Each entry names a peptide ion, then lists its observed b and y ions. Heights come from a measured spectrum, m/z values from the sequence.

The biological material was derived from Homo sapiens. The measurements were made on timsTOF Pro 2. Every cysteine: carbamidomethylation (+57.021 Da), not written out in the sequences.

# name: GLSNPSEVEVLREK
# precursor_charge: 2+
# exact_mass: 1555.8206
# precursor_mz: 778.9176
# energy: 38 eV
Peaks
147.113 714 = y(1)
372.188 10000 = b(4)
545.341 7778 = y(4)
644.409 7539 = y(5)
685.315 5000 = b(7)
773.452 7461 = y(6)
784.384 5239 = b(8)
872.520 7065 = y(7)
913.426 4048 = b(9)
1001.563 6348 = y(8)
1088.595 5078 = y(9)
1185.647 5796 = y(10)
1281.680 5479 = b(12)
END

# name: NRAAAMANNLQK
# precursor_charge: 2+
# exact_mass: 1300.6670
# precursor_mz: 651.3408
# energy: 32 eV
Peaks
275.171 3093 = y(2)
413.226 8848 = b(4)
484.263 7339 = b(5)
502.298 7554 = y(4)
615.303 6836 = b(6)
686.340 7627 = b(7)
687.378 7051 = y(6)
800.383 5610 = b(8)
889.456 5254 = y(8)
914.426 7412 = b(9)
1027.510 10000 = b(10)
1031.530 7480 = y(10)
1155.569 4316 = b(11)
END

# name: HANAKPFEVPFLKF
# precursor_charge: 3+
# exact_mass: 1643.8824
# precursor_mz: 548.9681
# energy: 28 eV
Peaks
209.103 2407 = b(2)
294.181 4272 = y(2)
310.169 2313 = b(6)++
323.146 1586 = b(3)
326.197 2146 = y(5)++
375.731 2817 = y(6)++
383.703 2369 = b(7)++
394.183 3152 = b(4)
407.265 2052 = y(3)
448.225 4365 = b(8)++
497.759 9868 = b(9)++
522.278 5093 = b(5)
546.285 6455 = b(10)++
554.334 2257 = y(4)
562.313 7407 = y(9)++
619.331 2146 = b(6)
619.819 6958 = b(11)++
626.360 1362 = y(10)++
651.386 4851 = y(5)
676.362 10000 = b(12)++
718.900 2537 = y(12)++
740.409 1418 = b(13)++
750.455 3171 = y(6)
754.419 2556 = y(13)++
766.399 3340 = b(7)
879.497 2070 = y(7)
895.442 1865 = b(8)
994.510 4087 = b(9)
1026.566 3042 = y(8)
1123.619 2725 = y(9)
1238.632 2332 = b(11)
1351.716 560 = b(12)
END

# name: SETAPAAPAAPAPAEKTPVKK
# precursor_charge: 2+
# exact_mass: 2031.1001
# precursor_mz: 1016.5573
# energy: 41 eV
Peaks
557.257 6494 = b(6)
867.421 10000 = b(10)
1165.694 7793 = y(11)
1404.821 1428 = y(14)
1561.786 6494 = b(17)
END

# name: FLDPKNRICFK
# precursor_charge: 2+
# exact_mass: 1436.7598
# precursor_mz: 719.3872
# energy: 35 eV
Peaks
294.181 4851 = y(2)
376.187 10000 = b(3)
837.440 3892 = y(6)
871.478 3652 = b(7)
965.535 6465 = y(7)
984.562 3594 = b(8)
1062.588 3892 = y(8)
1177.615 4131 = y(9)
END

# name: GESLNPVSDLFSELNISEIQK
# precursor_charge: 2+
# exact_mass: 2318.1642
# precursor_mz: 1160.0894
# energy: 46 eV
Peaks
274.103 5576 = b(3)
501.230 7539 = b(5)
604.330 6392 = y(5)
697.352 10000 = b(7)
784.384 3115 = b(8)
831.457 8525 = y(7)
899.411 6724 = b(9)
944.541 7051 = y(8)
1012.495 4426 = b(10)
1073.584 2295 = y(9)
1159.563 4263 = b(11)
1160.616 4836 = y(10)
1307.684 3689 = y(11)
1622.827 3770 = y(14)
END

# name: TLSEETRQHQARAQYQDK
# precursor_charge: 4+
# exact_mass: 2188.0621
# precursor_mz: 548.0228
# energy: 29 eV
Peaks
215.139 5586 = b(2)
262.140 3862 = y(2)
302.171 6206 = b(3)
390.198 5239 = y(3)
553.262 3103 = y(4)
554.281 6343 = y(9)++
622.810 5518 = y(10)++
752.357 8760 = y(6)
818.911 4758 = b(14)++
879.935 10000 = y(14)++
908.458 4482 = y(7)
945.464 3794 = b(8)
979.496 2620 = y(8)
END

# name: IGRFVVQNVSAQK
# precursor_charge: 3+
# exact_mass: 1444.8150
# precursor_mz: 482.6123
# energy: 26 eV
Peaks
275.171 1887 = y(2)
287.179 2231 = b(5)++
327.214 2932 = b(3)
346.208 1857 = y(3)
387.709 1404 = y(7)++
400.742 3931 = b(7)++
433.241 8984 = y(4)
457.764 1716 = b(8)++
474.282 3262 = b(4)
507.298 749 = b(9)++
532.309 6597 = y(5)
550.814 1887 = b(10)++
573.351 9595 = b(5)
638.362 2402 = y(11)++
646.352 7534 = y(6)
650.362 1576 = b(12)++
666.873 3901 = y(12)++
672.419 10000 = b(6)
774.410 4182 = y(7)
800.478 3323 = b(7)
873.479 1092 = y(8)
914.521 1451 = b(8)
972.547 780 = y(9)
1013.589 1373 = b(9)
END

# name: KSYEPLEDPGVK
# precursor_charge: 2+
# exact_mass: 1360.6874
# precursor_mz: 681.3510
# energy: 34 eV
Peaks
246.181 1968 = y(2)
303.203 2269 = y(3)
379.198 1702 = b(3)
400.255 10000 = y(4)
508.240 1508 = b(4)
515.282 2517 = y(5)
605.293 1543 = b(5)
644.325 1365 = y(6)
718.377 1046 = b(6)
757.409 638 = y(7)
847.420 1064 = b(7)
854.462 4309 = y(8)
962.447 6704 = b(8)
983.504 2181 = y(9)
1116.521 1329 = b(10)
1146.568 1932 = y(10)
1215.589 1365 = b(11)
1233.600 2554 = y(11)
END

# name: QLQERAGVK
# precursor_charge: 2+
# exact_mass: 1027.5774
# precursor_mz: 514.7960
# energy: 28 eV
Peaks
303.203 6689 = y(3)
655.352 3960 = b(5)
659.383 4092 = y(6)
726.389 2402 = b(6)
783.411 3118 = b(7)
787.442 10000 = y(7)
882.479 3506 = b(8)
900.526 4805 = y(8)
END

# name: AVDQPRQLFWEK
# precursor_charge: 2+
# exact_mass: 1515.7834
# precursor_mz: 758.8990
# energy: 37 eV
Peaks
462.235 10000 = y(3)
609.303 1450 = y(4)
667.352 3740 = b(6)
795.411 6411 = b(7)
908.495 4504 = b(8)
1055.563 4351 = b(9)
1103.600 687 = y(8)
1241.643 4275 = b(10)
1346.685 2290 = y(10)
1370.685 6489 = b(11)
END

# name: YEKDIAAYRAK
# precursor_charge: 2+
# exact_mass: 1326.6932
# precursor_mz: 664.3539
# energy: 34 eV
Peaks
293.113 3062 = b(2)
374.251 10000 = y(3)
421.208 5742 = b(3)
536.235 8901 = b(4)
537.314 5742 = y(4)
608.352 7798 = y(5)
649.319 5166 = b(5)
679.389 7080 = y(6)
720.356 2678 = b(6)
791.393 4880 = b(7)
792.473 4641 = y(7)
907.500 8901 = y(8)
1035.595 6938 = y(9)
1164.637 2106 = y(10)
END

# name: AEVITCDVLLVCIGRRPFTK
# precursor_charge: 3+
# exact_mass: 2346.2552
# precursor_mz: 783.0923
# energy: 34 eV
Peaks
201.087 2224 = b(2)
300.155 7261 = b(3)
395.229 2395 = y(3)
413.239 1807 = b(4)
514.287 2605 = b(5)
567.814 2091 = y(9)++
617.348 2034 = y(10)++
648.383 2566 = y(5)
673.890 1863 = y(11)++
779.966 1711 = y(13)++
837.480 1825 = y(14)++
888.413 2452 = b(8)
917.495 4241 = y(15)++
968.019 10000 = y(16)++
1024.561 7603 = y(17)++
1074.095 3098 = y(18)++
1114.581 1958 = b(10)
END